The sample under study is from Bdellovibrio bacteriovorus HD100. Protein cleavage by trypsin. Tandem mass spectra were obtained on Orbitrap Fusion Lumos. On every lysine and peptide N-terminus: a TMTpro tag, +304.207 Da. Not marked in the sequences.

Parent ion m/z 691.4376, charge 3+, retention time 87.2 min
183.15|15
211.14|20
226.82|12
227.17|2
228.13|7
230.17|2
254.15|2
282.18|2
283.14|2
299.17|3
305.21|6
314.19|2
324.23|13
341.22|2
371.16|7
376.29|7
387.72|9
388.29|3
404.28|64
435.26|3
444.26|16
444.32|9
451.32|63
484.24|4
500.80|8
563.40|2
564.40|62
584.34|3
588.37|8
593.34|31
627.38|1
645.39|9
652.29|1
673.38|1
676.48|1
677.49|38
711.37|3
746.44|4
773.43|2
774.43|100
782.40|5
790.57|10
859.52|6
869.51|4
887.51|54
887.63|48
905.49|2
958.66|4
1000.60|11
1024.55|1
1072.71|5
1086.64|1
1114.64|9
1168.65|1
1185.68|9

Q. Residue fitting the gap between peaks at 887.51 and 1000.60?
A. It works out to 113.09, which fits leucine or isoleucine (L/I) (residue mass 113.08).

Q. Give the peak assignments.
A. 183.15 (int(PL-CO)), 211.14 (int(PL)), 227.17 (int(II)), 228.13 (int(IN)), 282.18 (int(APL)), 283.14 (int(NAP)), 299.17 (int(INA)), 305.21 (intact tag), 324.23 (int(PLL)), 341.22 (int(IIN)), 371.16 (int(PSGE)), 376.29 (a(1)), 404.28 (b(1)), 444.32 (y(5)^2+), 451.32 (y(1)), 484.24 (int(PSGEI)), 564.40 (y(2)), 588.37 (b(3)), 627.38 (b(4)-H2O), 645.39 (b(4)), 677.49 (y(3)), 746.44 (a(5)), 774.43 (b(5)), 790.57 (y(4)), 859.52 (a(6)), 869.51 (b(6)-H2O), 887.51 (b(6)), 887.63 (y(5)), 958.66 (y(6)), 1000.60 (b(7)), 1072.71 (y(7)), 1086.64 (a(8)), 1114.64 (b(8)), 1168.65 (b(9)-NH3), 1185.68 (b(9))

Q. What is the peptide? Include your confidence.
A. VPSGEIINAPLLLK, very high, 99%